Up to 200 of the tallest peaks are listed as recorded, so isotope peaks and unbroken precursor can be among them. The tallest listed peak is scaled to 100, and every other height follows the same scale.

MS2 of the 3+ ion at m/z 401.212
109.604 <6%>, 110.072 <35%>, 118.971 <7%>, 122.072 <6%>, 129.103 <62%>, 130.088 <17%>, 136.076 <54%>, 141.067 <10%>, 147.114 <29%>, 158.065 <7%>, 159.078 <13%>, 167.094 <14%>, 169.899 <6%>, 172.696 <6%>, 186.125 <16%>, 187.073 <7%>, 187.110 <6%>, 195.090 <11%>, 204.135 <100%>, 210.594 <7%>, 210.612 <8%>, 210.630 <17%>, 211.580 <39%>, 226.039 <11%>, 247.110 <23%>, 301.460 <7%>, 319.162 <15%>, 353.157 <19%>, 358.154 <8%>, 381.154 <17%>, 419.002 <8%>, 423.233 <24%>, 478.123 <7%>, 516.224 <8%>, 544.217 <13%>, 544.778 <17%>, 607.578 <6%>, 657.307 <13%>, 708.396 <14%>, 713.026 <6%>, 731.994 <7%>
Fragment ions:
- 147.11: y1
- 204.14: y2
- 319.16: y3
- 708.40: y6
- 423.23: y7(2+)
- 544.78: y10(2+)
- 657.31: b6
- 129.10: y1-H2O
- 130.09: y1-NH3
- 186.13: y2-H2O
- 187.11: y2-NH3
- 159.08: GE-CO internal
- 167.09: GH-CO internal
- 187.07: GE internal
- 195.09: GH internal
- 358.15: GHY internal
- 381.15: GEGH internal
- 110.07: imm(H)
- 136.08: imm(Y)
Top candidate: IGEGHYILDGK (prob. 0.99)
PTMs: none | Chemical formula: C54H84N14O17 | Calculated monoisotopic mass: 1200.6139 Da | Explained intensity: 67% | Bonds covered: 7 of 10 | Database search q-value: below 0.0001 | Taxon: Bacillus subtilis | Order not shown by the fragments: G2-G4

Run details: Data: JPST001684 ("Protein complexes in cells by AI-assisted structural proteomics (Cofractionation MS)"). The sample originates from Bacillus subtilis subsp. subtilis str. 168. Sample conditions: strain: 168. The digesting enzyme was trypsin. The instrument was Q Exactive.